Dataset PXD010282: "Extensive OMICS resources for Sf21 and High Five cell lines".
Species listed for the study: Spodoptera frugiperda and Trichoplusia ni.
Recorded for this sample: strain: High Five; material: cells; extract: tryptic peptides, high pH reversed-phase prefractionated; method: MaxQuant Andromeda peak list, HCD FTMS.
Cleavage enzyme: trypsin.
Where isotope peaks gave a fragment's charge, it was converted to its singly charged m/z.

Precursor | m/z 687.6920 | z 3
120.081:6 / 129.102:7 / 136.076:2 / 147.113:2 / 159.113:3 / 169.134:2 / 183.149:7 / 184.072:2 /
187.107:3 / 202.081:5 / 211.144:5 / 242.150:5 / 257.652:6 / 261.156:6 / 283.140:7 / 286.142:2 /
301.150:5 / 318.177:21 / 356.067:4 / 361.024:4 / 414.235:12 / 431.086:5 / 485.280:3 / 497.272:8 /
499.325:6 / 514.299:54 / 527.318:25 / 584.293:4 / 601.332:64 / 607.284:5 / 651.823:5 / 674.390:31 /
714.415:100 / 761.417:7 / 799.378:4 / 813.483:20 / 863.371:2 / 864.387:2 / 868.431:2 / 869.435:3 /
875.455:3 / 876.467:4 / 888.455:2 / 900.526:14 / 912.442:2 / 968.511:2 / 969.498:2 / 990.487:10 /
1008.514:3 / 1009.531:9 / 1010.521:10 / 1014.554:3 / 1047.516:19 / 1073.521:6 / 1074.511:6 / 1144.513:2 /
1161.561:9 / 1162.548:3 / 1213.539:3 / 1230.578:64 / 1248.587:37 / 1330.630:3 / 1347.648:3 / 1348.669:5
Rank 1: KGDILFSNDGNSVISPVGNK
Confidence in the match: confident, 99%
Other contenders: none
Modified residues: none
Chemical formula: C89H145N25O31
Monoisotopic mass: 2060.0538 Da
Error: +0.2 ppm
Bonds covered: 16 of 19
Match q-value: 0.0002
From protein: Periodic tryptophan protein 2 homolog (LOC113506819, A0A7E5WX98)
Residues: 17-36
Protein's organism: Trichoplusia ni
Observed mass: 2060.054 Da
Assignments: y7+ = 714.415, y6+ = 601.332, b12-H2O+ = 1230.578, y5+ = 514.299, b12+ = 1248.587, b6+ = 674.390, b5+ = 527.318, y3+ = 318.177, y8+ = 813.483, b10+ = 1047.516, y9+ = 900.526, b4+ = 414.235, b9+ = 990.487, b11+ = 1161.561, y5-NH3+ = 497.272, y1-H2O+ = 129.102, b3-H2O+ = 283.140, b7+ = 761.417, y5++ = 257.652, y2+ = 261.156, a5+ = 499.325, imm. F = 120.081, b3+ = 301.150, internal SN = 202.081, b13+ = 1347.648, b8+ = 875.455, b13-NH3+ = 1330.630, internal SV-CO = 159.113, y10+ = 1014.554, internal SV = 187.107, internal GDI = 286.142, y1+ = 147.113, internal SN-H2O = 184.072, b11-NH3+ = 1144.513